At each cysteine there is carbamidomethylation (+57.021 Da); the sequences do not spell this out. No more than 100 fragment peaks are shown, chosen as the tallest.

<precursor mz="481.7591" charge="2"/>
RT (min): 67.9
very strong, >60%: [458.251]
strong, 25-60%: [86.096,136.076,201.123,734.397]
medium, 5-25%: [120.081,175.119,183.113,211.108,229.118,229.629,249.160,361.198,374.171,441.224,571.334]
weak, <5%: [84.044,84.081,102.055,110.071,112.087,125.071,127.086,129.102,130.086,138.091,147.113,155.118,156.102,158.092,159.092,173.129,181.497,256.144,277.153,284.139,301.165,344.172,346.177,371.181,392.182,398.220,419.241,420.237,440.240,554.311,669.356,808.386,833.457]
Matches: {"EVYIPWR": "very strong"}
Molecular formula: C47H67N11O11
Precursor mass error: +1.6 ppm
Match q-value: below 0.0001
Source protein: Kinesin heavy chain, putative (TGME49_273560, A0A125YU28)
Location: 387-393
Organism: Toxoplasma gondii
Precursor neutral mass: 961.504 Da
Order not fixed by the main ion series: E1-V2
Ion assignments: 84.044 = imm(E-H2O); 86.096 = imm(L/I); 102.055 = a1; 112.087 = imm(R-NH3); 136.076 = imm(Y); 158.092 = y1-NH3; 159.092 = imm(W); 175.119 = y1; 201.123 = a2; 211.108 = b2-H2O; 229.118 = b2; 249.160 = YI-CO internal; 256.144 = PW-CO internal; 277.153 = YI internal; 284.139 = PW internal; 344.172 = y2-NH3; 361.198 = y2; 374.171 = b3-H2O; 392.182 = b3; 440.240 = y3-H2O; 441.224 = y3-NH3; 458.251 = y3; 554.311 = y4-NH3; 571.334 = y4; 734.397 = y5

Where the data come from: Source organism: Toxoplasma gondii ME49. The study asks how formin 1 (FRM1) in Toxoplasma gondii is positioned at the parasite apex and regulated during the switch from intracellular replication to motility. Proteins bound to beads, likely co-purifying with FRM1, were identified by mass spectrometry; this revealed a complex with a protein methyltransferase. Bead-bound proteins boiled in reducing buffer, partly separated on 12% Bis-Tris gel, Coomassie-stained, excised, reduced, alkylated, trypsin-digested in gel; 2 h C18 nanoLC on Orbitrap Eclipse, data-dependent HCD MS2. Experimental condition: strain: ME49; extract: in-gel tryptic digest. The digestion used trypsin. Measurements were performed with Orbitrap Eclipse as the instrument.